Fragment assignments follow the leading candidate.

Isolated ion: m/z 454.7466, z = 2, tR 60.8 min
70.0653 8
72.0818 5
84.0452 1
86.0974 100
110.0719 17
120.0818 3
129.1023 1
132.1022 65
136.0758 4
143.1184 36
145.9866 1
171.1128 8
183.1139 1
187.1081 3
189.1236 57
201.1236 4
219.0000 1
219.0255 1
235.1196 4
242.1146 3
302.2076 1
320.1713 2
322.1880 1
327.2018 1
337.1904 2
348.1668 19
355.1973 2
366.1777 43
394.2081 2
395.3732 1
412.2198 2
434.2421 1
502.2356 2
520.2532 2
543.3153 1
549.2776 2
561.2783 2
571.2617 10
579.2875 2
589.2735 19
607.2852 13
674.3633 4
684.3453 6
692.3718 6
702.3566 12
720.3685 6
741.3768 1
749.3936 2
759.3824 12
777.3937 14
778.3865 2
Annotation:
- 132.1022: y1
- 189.1236: y2
- 302.2076: y3
- 543.3153: y6
- 366.1777: b3
- 520.2532: b5
- 607.2852: b6
- 720.3685: b7
- 777.3937: b8
- 171.1128: y2-H2O
- 348.1668: b3-H2O
- 589.2735: b6-H2O
- 702.3566: b7-H2O
- 759.3824: b8-H2O
- 201.1236: a2
- 579.2875: a6
- 692.3718: a7
- 749.3936: a8
- 235.1196: int(HP)
- 242.1146: int(PGS)
- 355.1973: int(PGSL)
- 412.2198: int(PGSLG)
- 70.0653: immonium P
- 72.0818: immonium V
- 84.0452: immonium E-H2O
- 86.0974: immonium L/I
- 110.0719: immonium H
Leading candidate: EVHPGSLGL (near certain, 98%)
Chemical formula: C40H65N11O13; Theoretical neutral mass: 907.4763 Da; Backbone bonds with an ion: 5 of 8; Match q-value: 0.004; Source protein: Zinc finger translocation-associated protein (ZFTA, C9JLR9); Position in protein: 306-314; Observed mass: 907.479 Da; Order taken from the database: E1-H3, P4-G5

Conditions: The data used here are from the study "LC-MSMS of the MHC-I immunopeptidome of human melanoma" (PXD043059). The sample is from Homo sapiens. Conditions of this sample: extract: MHC class I immunoprecipitated peptides. No protease was added before measurement. Acquisition instrument: orbitrap.